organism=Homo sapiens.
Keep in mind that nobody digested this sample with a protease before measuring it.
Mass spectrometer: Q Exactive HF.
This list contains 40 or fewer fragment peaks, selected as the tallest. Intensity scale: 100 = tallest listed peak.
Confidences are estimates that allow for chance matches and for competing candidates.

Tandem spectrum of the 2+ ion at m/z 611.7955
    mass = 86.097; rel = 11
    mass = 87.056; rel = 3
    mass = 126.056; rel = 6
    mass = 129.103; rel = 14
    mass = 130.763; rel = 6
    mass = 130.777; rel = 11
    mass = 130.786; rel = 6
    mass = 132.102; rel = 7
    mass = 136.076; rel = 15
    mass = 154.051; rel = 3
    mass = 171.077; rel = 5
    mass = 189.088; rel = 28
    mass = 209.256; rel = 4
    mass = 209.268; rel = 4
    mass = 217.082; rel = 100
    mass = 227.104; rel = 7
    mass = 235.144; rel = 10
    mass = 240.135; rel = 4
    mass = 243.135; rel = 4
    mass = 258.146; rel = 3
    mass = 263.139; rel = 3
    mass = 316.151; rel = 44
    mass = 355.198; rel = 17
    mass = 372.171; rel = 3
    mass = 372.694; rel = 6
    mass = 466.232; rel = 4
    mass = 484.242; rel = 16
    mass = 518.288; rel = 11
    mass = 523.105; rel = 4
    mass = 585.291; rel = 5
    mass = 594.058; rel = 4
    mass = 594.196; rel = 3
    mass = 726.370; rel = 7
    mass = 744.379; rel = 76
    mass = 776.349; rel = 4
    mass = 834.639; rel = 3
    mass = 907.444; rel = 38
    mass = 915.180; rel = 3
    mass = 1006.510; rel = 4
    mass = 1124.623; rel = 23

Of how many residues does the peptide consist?
A total of 10 residues.

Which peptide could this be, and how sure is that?
* SEVYPEKEEL 99%

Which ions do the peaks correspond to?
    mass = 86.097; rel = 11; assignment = immonium L/I
    mass = 87.056; rel = 3; assignment = ?
    mass = 126.056; rel = 6; assignment = ?
    mass = 129.103; rel = 14; assignment = ?
    mass = 130.763; rel = 6; assignment = ?
    mass = 130.777; rel = 11; assignment = ?
    mass = 130.786; rel = 6; assignment = ?
    mass = 132.102; rel = 7; assignment = y1
    mass = 136.076; rel = 15; assignment = immonium Y
    mass = 154.051; rel = 3; assignment = ?
    mass = 171.077; rel = 5; assignment = ?
    mass = 189.088; rel = 28; assignment = a2
    mass = 209.256; rel = 4; assignment = ?
    mass = 209.268; rel = 4; assignment = ?
    mass = 217.082; rel = 100; assignment = b2
    mass = 227.104; rel = 7; assignment = int(PE)
    mass = 235.144; rel = 10; assignment = int(VY-CO)
    mass = 240.135; rel = 4; assignment = int(EK-H2O)
    mass = 243.135; rel = 4; assignment = y2-H2O
    mass = 258.146; rel = 3; assignment = int(EK)
    mass = 263.139; rel = 3; assignment = int(VY)
    mass = 316.151; rel = 44; assignment = b3
    mass = 355.198; rel = 17; assignment = int(PEK)
    mass = 372.171; rel = 3; assignment = ?
    mass = 372.694; rel = 6; assignment = y6++
    mass = 466.232; rel = 4; assignment = ?
    mass = 484.242; rel = 16; assignment = int(PEKE)
    mass = 518.288; rel = 11; assignment = y4
    mass = 523.105; rel = 4; assignment = ?
    mass = 585.291; rel = 5; assignment = ?
    mass = 594.058; rel = 4; assignment = ?
    mass = 594.196; rel = 3; assignment = ?
    mass = 726.370; rel = 7; assignment = y6-H2O
    mass = 744.379; rel = 76; assignment = y6
    mass = 776.349; rel = 4; assignment = ?
    mass = 834.639; rel = 3; assignment = ?
    mass = 907.444; rel = 38; assignment = y7
    mass = 915.180; rel = 3; assignment = ?
    mass = 1006.510; rel = 4; assignment = y8
    mass = 1124.623; rel = 23; assignment = ?

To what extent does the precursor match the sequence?
A theoretical m/z of 611.7955 puts the error at 0.0 ppm.